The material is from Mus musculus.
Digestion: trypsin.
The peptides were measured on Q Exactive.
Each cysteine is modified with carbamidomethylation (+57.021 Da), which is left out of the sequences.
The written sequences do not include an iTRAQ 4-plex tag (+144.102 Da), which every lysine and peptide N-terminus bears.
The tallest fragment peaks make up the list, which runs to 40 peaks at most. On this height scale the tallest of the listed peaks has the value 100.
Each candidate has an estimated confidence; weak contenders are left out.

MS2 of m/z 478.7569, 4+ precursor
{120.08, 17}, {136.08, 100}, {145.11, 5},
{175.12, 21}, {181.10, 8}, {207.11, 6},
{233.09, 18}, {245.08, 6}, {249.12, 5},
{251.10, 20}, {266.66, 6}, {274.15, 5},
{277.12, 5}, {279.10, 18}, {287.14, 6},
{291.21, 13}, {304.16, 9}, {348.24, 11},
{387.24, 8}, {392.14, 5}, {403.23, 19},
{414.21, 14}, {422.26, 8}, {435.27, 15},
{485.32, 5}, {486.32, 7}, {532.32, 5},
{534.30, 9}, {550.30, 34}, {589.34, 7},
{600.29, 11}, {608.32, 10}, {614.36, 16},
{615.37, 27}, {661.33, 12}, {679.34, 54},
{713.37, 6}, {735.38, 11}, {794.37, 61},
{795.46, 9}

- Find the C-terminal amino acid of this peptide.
  Lysine [K].

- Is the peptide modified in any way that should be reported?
  None to report.

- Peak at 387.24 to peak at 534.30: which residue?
  Observed 147.06, residue mass 147.07, matched to phenylalanine (F).

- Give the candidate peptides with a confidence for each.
  ELFSNLQEFAGPSGK
P(correct): 99%

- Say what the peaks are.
    120.08 immonium F
  145.11 tag ion
  266.66 y4++
  274.15 b1
  291.21 y1
  348.24 y2
  387.24 b2
  435.27 y3
  532.32 y4
  534.30 b3
  589.34 y5
  735.38 b5

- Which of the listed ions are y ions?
  y1, y2, y3, y4 and y5.

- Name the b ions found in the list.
  b1, b2, b3 and b5.

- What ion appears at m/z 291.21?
  m/z 291.21 = y1; the last residue (K), charge 1+.

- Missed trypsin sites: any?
  Missed sites: 0.